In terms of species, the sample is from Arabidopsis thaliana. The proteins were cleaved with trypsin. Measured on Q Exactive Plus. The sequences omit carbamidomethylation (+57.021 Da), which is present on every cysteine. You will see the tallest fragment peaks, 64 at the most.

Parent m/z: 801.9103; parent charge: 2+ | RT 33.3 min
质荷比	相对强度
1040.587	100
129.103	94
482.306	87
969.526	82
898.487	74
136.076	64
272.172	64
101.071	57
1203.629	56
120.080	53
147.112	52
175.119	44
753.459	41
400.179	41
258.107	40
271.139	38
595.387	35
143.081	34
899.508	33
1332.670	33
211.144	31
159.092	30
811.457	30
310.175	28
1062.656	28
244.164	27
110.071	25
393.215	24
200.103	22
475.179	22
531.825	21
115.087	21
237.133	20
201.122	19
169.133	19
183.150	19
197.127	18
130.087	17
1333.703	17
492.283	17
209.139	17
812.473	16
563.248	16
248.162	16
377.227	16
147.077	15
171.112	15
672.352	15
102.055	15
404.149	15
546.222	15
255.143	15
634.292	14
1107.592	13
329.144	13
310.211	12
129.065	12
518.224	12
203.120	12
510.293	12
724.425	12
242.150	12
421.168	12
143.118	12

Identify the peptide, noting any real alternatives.
  AAQEYAASSELPIPR (confidence 99%)

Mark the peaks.
175.12 = y1; 272.17 = y2; 482.31 = y4; 595.39 = y5; 724.43 = y6; 811.46 = y7; 898.49 = y8; 969.53 = y9; 1040.59 = y10; 1203.63 = y11; 1332.67 = y12; 143.08 = b2; 271.14 = b3; 400.18 = b4; 563.25 = b5; 634.29 = b6; 255.14 = y2-17; 546.22 = b5-17; 115.09 = a2; 183.15 = int LP-28; 200.10 = int AQ; 211.14 = int LP; 258.11 = int QE; 329.14 = int AQE; 421.17 = int QEY; 101.07 = Imm-Q; 102.06 = Imm-E; 136.08 = Imm-Y